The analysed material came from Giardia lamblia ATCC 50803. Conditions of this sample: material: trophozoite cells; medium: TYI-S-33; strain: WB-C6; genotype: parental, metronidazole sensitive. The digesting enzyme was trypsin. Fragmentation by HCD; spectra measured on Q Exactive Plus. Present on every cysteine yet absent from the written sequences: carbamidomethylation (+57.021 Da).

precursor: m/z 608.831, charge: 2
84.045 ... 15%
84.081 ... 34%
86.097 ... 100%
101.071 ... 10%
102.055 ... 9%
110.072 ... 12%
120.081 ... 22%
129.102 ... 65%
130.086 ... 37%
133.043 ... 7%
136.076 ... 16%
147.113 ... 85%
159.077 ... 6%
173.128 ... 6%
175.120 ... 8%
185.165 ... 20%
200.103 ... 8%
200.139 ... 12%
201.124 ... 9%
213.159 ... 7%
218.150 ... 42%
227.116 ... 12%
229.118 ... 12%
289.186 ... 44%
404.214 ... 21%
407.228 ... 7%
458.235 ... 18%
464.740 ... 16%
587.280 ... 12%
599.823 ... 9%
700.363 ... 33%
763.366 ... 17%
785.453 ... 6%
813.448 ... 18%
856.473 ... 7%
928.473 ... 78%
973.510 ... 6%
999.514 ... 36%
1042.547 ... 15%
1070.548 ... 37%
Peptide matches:
#1 SRVDELIDAAK: 99%
PTMs: none | Molecular formula: C51H89N15O19 | Matched intensity: 84% | Bond coverage: 7 of 10 | Protein: Axoneme-associated protein GASP-180 (GL50803_00137716, A0A644F983) | Protein positions: 1073-1083 | Neutral mass: 1215.647 Da | Order not shown by the fragments: S1-D4
Fragment ions:
147.113	y1
218.150	y2
289.186	y3
404.214	y4
458.235	b4
587.280	b5
700.363	b6
813.448	b7
407.228	b7++
928.473	b8
464.740	b8++
999.514	b9
1070.548	b10
129.102	y1-H2O
130.086	y1-NH3
200.139	y2-H2O
201.124	y2-NH3
227.116	b2-NH3
785.453	a7
1042.547	a10
599.823	precursor-H2O++
229.118	internal-ID
84.045	immonium E-H2O
84.081	immonium K-NH3
86.097	immonium L/I
102.055	immonium E